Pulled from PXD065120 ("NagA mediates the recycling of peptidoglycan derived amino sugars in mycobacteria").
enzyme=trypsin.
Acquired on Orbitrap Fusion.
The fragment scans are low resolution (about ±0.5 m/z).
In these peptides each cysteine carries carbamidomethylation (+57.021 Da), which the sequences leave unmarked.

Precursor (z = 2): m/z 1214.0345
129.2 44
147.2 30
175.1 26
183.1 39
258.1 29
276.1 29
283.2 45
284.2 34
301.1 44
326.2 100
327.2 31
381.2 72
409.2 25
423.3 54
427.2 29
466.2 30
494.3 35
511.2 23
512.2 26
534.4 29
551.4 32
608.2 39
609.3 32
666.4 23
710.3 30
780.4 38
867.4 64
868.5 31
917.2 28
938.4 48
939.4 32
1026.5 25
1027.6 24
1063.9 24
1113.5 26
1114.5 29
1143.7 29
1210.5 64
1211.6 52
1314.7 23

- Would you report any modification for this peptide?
  Reportable modification: yes; oxidation on M10.

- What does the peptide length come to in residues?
  Its length is 22 residues.

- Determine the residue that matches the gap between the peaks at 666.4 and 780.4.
  Gap: 114.0 | Match: asparagine (N) | Residue mass: 114.0

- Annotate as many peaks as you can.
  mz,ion
129.2,y1-H2O
147.2,y1
258.1,y2-H2O
276.1,y2
283.2,b3-H2O
301.1,b3
381.2,b4-NH3
423.3,y3
494.3,b5-NH3
511.2,b5
551.4,y4
608.2,b6-H2O
666.4,y5
710.3,b7-NH3
780.4,y6
867.4,y7
868.5,y7 13C
938.4,y8
939.4,y8 13C
1063.9,y19++
1210.5,y11
1211.6,y11 13C

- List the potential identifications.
  QGDPLDTETM[+15.9949]IGSQASNDQFEK
How sure: 99%

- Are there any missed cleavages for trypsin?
  Count: 0.

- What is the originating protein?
  Probable aldehyde dehydrogenase (MSMEI_0879, I7G4D2), residues 331 to 352.

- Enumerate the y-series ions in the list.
  y1, y2, y3, y4, y5, y6, y7, y8, y11 and y19.